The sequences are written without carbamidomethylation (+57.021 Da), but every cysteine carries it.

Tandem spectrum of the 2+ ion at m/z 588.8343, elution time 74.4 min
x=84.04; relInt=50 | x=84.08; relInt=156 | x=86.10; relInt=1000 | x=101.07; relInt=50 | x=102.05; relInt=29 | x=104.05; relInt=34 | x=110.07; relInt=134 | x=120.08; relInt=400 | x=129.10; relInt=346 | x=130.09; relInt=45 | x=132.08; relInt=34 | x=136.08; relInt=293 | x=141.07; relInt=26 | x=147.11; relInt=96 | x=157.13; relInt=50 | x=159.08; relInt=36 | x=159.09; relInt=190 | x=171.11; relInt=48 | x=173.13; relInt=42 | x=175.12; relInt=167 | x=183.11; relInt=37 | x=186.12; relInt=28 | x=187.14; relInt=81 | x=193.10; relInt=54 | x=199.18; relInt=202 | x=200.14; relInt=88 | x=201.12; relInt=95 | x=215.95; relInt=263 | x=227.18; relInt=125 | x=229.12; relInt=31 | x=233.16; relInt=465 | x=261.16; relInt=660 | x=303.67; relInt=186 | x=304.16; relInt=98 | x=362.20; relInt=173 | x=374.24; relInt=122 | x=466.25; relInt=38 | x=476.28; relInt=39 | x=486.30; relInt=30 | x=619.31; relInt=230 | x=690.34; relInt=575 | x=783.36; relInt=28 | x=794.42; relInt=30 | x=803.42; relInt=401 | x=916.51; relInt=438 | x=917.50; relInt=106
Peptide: IFLIASVEER
Conf.: near certain, 99%
Precursor mass error: -0.8 ppm
Bonds covered: 6 of 9
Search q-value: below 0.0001
Protein match: Cytidylate kinase (cmk, Q8DV23)
Location: 145-154
Taxon: Streptococcus mutans
Observed mass: 1175.654 Da
Residues whose order the peaks leave open: I1-F2, S6-E8
Explained peaks: 175.12 [y_1] | 304.16 [y_2] | 619.31 [y_5] | 690.34 [y_6] | 803.42 [y_7] | 916.51 [y_8] | 261.16 [b_2] | 374.24 [b_3] | 233.16 [a_2] | 141.07 [internal-AS-H2O] | 159.08 [internal-AS] | 199.18 [internal-LI-CO] | 201.12 [internal-VE-CO] | 227.18 [internal-LI] | 229.12 [internal-VE] | 84.04 [E-H2O immonium] | 86.10 [L/I immonium] | 102.05 [E immonium] | 120.08 [F immonium]

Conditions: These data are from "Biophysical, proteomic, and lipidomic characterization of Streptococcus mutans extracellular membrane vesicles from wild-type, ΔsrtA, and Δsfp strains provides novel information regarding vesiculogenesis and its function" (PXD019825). In terms of species, the sample is from Streptococcus mutans serotype C. Conditions of this sample: material: cytoplasmic membrane; medium: Terleckyj defined medium; genotype: wild type. Enzymatic digestion was performed using trypsin. The spectra were recorded on Q Exactive HF.